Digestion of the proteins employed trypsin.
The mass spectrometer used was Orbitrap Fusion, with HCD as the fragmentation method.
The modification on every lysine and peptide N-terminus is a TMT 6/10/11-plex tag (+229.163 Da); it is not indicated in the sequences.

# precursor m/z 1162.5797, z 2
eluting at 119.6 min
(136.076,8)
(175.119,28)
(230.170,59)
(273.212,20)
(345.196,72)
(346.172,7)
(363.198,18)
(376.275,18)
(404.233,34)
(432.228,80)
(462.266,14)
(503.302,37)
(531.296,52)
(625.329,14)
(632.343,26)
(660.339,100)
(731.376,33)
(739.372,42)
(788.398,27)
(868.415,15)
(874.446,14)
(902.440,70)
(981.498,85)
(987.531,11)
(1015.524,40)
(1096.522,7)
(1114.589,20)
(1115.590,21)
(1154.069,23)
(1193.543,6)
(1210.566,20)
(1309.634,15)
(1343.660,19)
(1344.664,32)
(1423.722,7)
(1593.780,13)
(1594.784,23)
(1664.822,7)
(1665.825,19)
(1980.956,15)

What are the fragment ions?
175.119 = y1, 363.198 = y3, 462.266 = y4, 625.329 = y5, 739.372 = y6, 868.415 = y7, 981.498 = y8, 1096.522 = y9, 1210.566 = y10, 1309.634 = y11, 1593.780 = y14, 1664.822 = y15, 345.196 = b1, 432.228 = b2, 531.296 = b3, 660.339 = b4, 731.376 = b5, 788.398 = b6, 902.440 = b7, 1015.524 = b8, 1114.589 = b9, 1343.660 = b11, 346.172 = y3-17, 1193.543 = y10-17, 404.233 = a2, 503.302 = a3, 632.343 = a4, 874.446 = a7, 987.531 = a8, 1154.069 = precursor-17(2+), 136.076 = Imm-Y, 230.170 = intact tag, 1115.590 = b9 13C, 1594.784 = y14 13C

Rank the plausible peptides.
DSVEAGNLVNDIENYVTSR (prob. 99%)